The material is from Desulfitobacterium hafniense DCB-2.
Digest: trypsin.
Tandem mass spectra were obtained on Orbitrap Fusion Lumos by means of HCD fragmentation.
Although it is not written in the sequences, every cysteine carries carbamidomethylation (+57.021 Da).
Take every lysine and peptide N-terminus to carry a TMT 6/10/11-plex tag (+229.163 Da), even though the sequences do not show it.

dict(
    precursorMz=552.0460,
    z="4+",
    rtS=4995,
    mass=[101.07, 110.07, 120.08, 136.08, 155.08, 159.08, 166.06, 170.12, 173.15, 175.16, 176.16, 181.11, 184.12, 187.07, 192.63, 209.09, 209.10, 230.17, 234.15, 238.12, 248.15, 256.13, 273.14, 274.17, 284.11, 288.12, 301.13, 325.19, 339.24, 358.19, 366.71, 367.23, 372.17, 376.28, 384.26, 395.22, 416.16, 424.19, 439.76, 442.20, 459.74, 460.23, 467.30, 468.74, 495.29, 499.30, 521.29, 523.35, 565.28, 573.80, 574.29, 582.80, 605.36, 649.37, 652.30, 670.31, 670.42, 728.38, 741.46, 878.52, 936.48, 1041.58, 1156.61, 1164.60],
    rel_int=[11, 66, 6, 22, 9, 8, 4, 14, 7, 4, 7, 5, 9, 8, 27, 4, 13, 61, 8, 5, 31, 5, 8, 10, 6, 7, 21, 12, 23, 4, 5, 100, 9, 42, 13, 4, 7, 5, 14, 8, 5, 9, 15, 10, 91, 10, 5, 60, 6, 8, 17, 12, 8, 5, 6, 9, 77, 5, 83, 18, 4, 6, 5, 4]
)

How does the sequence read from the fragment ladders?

The precursor ion (m/z 552.0460, charge 4+) has a neutral mass of 2204.155 Da.

In the y series, reading runs from the C-terminus and begins at water plus a proton (19.018):
y1 376.28: +357.26 = K(+229.16)
y2 523.35: +147.07 = F
y3 670.42: +147.07 = F
y4 741.46: +71.04 = A
y5 878.52: +137.06 = H
y6 1041.58: +163.06 = Y
y7 1156.61: +115.03 = D
Between the last y ion and the whole peptide (MH+): 1048.55 = residues not identified by this step

Here is the b series, read from the N-terminus and starting from a proton (1.007):
b1 367.23: +366.22 = H with the terminal +229.16
b2 495.29: +128.06 = Q
b4 649.37: +154.08 = possibly G + P
b 936.48: +287.11 = possibly T + W
b 1164.60: +228.12 = possibly D + L/I, or E + V

Joining the ladders at b 936.48 and y 1156.61: 113.08 = L/I

Together the steps give HQ(154.08 Da)(287.11 Da)LDYHAFFK, with each open stretch written as its mass. I and L are not distinguished.

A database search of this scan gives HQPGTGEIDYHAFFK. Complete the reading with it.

The gap of 154.08 is PG, calculated 154.074.
The gap of 287.11 is TGE, calculated 287.112.
Its calculated mass is 2204.142 Da, and the precursor gives 2204.155.

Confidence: 0.99
Matched peaks:
376.28	y1
523.35	y2
670.42	y3
741.46	y4
878.52	y5
439.76	y5++
1041.58	y6
521.29	y6++
1156.61	y7
728.38	y10++
367.23	b1
184.12	b1++
495.29	b2
248.15	b2++
649.37	b4
325.19	b4++
936.48	b7
468.74	b7++
1164.60	b9
582.80	b9++
366.71	b5-H2O++
395.22	b6-H2O++
459.74	b7-H2O++
460.23	b7-NH3++
573.80	b9-H2O++
574.29	b9-NH3++
339.24	a1
467.30	a2
155.08	internal PG
159.08	internal GT
181.11	internal HA-CO
187.07	internal GE
209.10	internal HA
238.12	internal PGT-H2O
256.13	internal PGT
273.14	internal YH-CO
288.12	internal TGE
301.13	internal YH
372.17	internal YHA
416.16	internal DYH
442.20	internal PGTGE
101.07	Q immonium
110.07	H immonium
120.08	F immonium
136.08	Y immonium
230.17	tag ion